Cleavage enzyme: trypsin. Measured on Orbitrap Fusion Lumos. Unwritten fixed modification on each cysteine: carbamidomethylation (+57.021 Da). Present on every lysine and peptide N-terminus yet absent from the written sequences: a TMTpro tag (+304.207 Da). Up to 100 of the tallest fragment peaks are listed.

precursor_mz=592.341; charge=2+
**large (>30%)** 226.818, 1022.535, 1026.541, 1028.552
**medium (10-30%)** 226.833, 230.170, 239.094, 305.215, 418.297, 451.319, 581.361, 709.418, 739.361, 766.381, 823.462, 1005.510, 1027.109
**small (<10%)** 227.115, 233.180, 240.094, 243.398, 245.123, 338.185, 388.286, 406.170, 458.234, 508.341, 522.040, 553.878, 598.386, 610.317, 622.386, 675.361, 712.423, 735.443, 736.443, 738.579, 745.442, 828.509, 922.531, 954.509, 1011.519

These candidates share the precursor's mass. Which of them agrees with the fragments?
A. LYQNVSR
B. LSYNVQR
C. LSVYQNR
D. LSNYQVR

Final answer: A, LYQNVSR.

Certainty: high
Peak labels: y6 at 766.38 | b1 at 418.30 | b2 at 581.36 | b3 at 709.42 | b4 at 823.46 | b5 at 922.53 | y2-NH3 at 245.12 | y4-NH3 at 458.23 | cleaved tag at 305.22